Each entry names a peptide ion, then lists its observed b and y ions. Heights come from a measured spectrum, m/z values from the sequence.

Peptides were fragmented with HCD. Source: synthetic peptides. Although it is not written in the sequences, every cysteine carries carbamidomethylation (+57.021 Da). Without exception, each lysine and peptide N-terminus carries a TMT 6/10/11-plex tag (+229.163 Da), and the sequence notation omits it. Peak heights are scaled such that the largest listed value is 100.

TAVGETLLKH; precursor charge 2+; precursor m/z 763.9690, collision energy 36
156.077	100	y1
331.218	37	b1
402.255	44	b2
501.323	33	b3
513.335	32	y2
558.345	11	b4
626.419	16	y3
686.434	77	b9++
687.387	27	b5
739.503	8	y4
788.435	29	b6
840.550	10	y5
901.519	33	b7
1014.603	26	b8
1026.615	23	y7
1125.683	10	y8
1196.720	11	y9

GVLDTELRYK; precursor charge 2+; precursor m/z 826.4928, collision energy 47
287.192	100	b1
376.276	45	y1
386.260	66	b2
499.344	22	b3
519.811	4	y6++
539.339	41	y2
614.371	70	b4
695.440	5	y3
715.419	14	b5
808.524	21	y4
844.461	23	b6
937.567	2	y5
957.545	4	b7
1038.615	20	y6
1153.641	2	y7
1266.725	3	y8

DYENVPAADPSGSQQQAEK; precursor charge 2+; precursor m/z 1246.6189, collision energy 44
345.197	61	b1
376.276	24	y1
505.318	14	y2
508.260	28	b2
576.355	15	y3
637.303	65	b3
704.414	8	y4
751.346	100	b4
832.473	5	y5
850.414	17	b5
947.467	3	b6
960.531	2	y6
1018.504	3	b7
1047.563	2	y7
1104.585	3	y8
1191.617	1	y9
1204.568	4	b9
1288.669	11	y10

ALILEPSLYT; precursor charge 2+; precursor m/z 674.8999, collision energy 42
120.066	2	y1
283.129	9	y2
301.207	20	b1
414.291	58	b2
527.375	92	b3
640.460	74	b4
769.502	100	b5
866.555	6	b6
953.587	13	b7

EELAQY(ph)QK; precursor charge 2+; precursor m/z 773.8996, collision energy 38
359.213	57	b1
376.276	87	y1
488.255	100	b2
504.334	30	y2
601.339	65	b3
672.377	56	b4
747.364	28	y3
800.435	46	b5
875.423	9	y4
946.460	41	y5
1043.465	18	b6
1059.544	20	y6
1188.586	9	y7

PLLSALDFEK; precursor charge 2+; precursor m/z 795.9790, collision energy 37
327.223	5	b1
376.276	85	y1
440.307	98	b2
505.318	23	y2
553.391	75	b3
640.423	45	b4
652.387	100	y3
711.460	41	b5
767.414	36	y4
824.544	26	b6
880.498	27	y5
939.571	75	b7
951.535	30	y6
1038.567	60	y7
1086.640	12	b8
1151.651	30	y8
1215.682	15	b9
1264.735	9	y9

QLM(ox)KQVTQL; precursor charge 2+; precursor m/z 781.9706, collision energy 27
260.160	6	y2
358.229	24	b1
361.208	7	y3
471.313	9	b2
488.307	8	b4++
552.336	19	b5++
601.870	62	b6++
618.348	5	b3
652.394	56	b7++
716.423	100	b8++
945.593	7	y6
975.606	4	b4
1202.733	8	b6
1205.713	6	y8
1303.781	4	b7

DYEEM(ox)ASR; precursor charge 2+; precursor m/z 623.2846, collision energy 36
175.119	70	y1
262.151	9	y2
333.188	19	y3
345.197	57	b1
508.260	23	b2
637.303	67	b3
766.346	100	b4
901.372	16	y7
913.381	22	b5
984.418	9	b6
1071.450	10	b7